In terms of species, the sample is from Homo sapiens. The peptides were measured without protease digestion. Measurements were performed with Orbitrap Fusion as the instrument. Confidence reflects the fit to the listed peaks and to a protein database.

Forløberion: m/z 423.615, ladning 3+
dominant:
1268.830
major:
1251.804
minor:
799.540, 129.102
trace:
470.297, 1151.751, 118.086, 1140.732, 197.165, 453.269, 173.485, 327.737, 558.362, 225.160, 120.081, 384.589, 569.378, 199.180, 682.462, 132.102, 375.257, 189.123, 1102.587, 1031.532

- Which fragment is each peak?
  118.086 [y1], 189.123 [y2], 225.160 [b2-NH3], 453.269 [b4-NH3], 470.297 [b4], 558.362 [y5], 799.540 [y7], 1140.732 [y10], 1151.751 [b10], 1268.830 [p]

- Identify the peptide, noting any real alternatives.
  KLLDLKKQLAV (99%)

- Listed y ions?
  y1, y2, y5, y7 and y10.

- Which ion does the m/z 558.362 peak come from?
  The ion y5 gives the peak at m/z 558.362; it corresponds to the last 5 residues (KQLAV), charge 1+.

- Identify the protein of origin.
  Methionine--tRNA ligase, cytoplasmic (MARS1, P56192), residues 875 to 885.